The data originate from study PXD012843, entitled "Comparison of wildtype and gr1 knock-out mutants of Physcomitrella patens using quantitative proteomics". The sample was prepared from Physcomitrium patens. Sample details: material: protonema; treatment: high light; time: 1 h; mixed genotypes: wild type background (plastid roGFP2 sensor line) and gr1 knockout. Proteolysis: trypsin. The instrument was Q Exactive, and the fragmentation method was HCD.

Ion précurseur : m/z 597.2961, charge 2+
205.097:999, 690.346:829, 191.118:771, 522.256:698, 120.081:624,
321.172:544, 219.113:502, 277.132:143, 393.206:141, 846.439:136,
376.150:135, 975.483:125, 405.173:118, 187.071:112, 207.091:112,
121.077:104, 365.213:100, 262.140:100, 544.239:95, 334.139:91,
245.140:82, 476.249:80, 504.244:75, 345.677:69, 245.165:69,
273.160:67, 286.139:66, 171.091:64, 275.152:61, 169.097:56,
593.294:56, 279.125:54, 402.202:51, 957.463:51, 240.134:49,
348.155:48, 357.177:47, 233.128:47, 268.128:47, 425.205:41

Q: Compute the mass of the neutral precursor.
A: Neutral mass = 2 × (m/z − 1.00728) = 1192.578 Da.

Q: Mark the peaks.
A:
- y6, 690.346
- a2, 191.118
- y4, 522.256
- imm(F), 120.081
- b2, 219.113
- y8, 846.439
- internal-PYD, 376.150
- y9, 975.483
- b4, 405.173
- internal-EG, 187.071
- y2, 262.140
- internal-PAPYD, 544.239
- internal-FEG, 334.139
- a5, 476.249
- b5, 504.244
- y6²⁺, 345.677
- internal-EGV, 286.139
- internal-PA, 169.097
- y5, 593.294
- y9-H2O, 957.463
- b3, 348.155
- internal-EGV-H2O, 268.128
- y3, 425.205

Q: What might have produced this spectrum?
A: AFEGVPAPYDK
Confidence: 99%

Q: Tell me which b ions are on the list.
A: b2, b3, b4 and b5.